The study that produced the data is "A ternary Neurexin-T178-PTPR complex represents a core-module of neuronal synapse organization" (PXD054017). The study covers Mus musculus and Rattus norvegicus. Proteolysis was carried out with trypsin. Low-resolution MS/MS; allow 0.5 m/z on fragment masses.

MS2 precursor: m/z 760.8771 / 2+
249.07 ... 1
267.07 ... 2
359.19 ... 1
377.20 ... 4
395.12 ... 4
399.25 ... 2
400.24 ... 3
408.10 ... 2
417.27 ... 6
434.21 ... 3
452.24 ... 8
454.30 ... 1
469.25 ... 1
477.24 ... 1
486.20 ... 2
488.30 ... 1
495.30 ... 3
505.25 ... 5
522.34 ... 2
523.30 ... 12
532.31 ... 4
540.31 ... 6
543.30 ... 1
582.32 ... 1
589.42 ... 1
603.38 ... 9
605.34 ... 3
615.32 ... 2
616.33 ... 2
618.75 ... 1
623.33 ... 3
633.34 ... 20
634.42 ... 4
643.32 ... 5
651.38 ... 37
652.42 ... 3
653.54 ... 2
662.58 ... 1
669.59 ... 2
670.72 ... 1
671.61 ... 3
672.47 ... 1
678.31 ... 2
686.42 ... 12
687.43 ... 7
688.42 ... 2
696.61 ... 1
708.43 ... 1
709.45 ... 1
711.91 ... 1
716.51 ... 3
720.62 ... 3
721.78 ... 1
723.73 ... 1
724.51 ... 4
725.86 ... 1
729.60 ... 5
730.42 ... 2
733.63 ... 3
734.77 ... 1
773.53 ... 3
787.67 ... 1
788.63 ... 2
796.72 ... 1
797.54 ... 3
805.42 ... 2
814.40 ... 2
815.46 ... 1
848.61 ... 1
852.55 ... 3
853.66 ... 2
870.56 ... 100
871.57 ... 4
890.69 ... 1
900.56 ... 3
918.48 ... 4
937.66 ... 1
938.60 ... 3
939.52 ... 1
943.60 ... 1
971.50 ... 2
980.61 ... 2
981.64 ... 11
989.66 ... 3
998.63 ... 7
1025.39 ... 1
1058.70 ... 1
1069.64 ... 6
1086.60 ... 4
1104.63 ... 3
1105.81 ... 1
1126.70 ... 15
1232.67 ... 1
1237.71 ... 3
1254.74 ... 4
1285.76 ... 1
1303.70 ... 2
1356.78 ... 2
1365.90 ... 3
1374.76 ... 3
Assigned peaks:
y4	417.27
y5	532.31
y6	603.38
y7	716.51
y8	773.53
y9	870.56
y10	998.63
y11	1069.64
y12	1126.70
y13	1254.74
b3	395.12
b4	452.24
b5	523.30
b6	651.38
b9	918.48
b10	989.66
b11	1104.63
b13	1303.70
b14	1374.76
y4-H2O	399.25
y4-NH3	400.24
y9-H2O	852.55
y10-NH3	981.64
y13-NH3	1237.71
b3-H2O	377.20
b4-H2O	434.21
b5-H2O	505.25
b6-H2O	633.34
b9-H2O	900.56
b11-H2O	1086.60
b14-H2O	1356.78
a5	495.30
a6	623.33
b6 isotope	652.42
y9-H2O isotope	853.66
y9 isotope	871.57
b11 isotope	1105.81
What it could be:
* [Formyl]-HTQGAQPGLADQAAK (moderate)
Neutral mass: 1519.740 Da